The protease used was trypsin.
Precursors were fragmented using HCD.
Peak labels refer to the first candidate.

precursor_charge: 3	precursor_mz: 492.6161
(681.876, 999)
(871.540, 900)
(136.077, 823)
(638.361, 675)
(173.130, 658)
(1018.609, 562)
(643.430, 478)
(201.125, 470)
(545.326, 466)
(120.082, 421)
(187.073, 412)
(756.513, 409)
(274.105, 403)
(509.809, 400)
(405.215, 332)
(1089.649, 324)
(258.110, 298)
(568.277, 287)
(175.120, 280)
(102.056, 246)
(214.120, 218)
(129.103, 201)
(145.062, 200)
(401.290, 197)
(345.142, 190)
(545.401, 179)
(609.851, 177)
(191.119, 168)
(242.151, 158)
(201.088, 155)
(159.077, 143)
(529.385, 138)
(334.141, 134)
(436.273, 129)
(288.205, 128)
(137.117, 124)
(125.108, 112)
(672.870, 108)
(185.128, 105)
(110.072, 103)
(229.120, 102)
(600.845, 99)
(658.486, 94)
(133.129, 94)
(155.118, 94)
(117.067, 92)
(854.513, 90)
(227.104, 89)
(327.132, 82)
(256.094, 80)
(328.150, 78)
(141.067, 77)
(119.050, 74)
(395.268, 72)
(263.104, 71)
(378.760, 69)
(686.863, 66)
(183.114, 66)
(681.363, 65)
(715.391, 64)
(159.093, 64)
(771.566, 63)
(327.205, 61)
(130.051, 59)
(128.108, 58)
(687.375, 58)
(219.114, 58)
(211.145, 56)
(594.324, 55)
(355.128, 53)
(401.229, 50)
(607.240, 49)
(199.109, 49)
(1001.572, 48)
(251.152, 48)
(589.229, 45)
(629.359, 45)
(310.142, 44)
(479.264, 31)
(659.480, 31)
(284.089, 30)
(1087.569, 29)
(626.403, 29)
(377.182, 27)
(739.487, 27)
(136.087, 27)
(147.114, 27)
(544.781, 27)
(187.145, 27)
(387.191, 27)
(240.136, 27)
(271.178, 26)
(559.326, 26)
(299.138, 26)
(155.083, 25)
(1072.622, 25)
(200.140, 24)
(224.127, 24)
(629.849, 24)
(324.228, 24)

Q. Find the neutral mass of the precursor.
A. Applying (m/z − 1.00728) × 3 yields 1474.826 Da.

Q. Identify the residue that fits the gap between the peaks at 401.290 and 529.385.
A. The gap comes to 128.095. The residue that fits is lysine (K), residue mass 128.095.

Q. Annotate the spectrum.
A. E immonium (102.056), SG-CO internal (117.067), F immonium (120.082), SG internal (145.062), GE-CO internal (159.077), a2 (173.130), y1 (175.120), b2-H2O (183.114), GE internal (187.073), AF-CO internal (191.119), EA internal (201.088), b2 (201.125), AF internal (219.114), DI internal (229.120), b3-H2O (240.136), SGE-H2O internal (256.094), GEA internal (258.110), FD internal (263.104), y2-NH3 (271.178), SGE internal (274.105), y2 (288.205), AFD internal (334.141), SGEA internal (345.142), y6 2+ (378.760), b4 (387.191), y3 (401.290), y7 2+ (436.273), y8 2+ (509.809), y4 (529.385), y9 2+ (545.326), y10-H2O 2+ (600.845), y10 2+ (609.851), y5-NH3 (626.403), y11-H2O 2+ (629.359), y11-NH3 2+ (629.849), y11 2+ (638.361), y5 (643.430), y12-H2O 2+ (672.870), y12 2+ (681.876), y6-NH3 (739.487), y6 (756.513), y7-NH3 (854.513), y7 (871.540), y8 (1018.609), y9-NH3 (1072.622), y9 (1089.649)

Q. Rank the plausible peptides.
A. LSGEAFDINKLIR
Confidence in the match: near certain
Alternative assignments: none in contention

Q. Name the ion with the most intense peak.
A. Ion y12 2+ is the peak at m/z 681.876: the last 12 residues (SGEAFDINKLIR), charge 2+.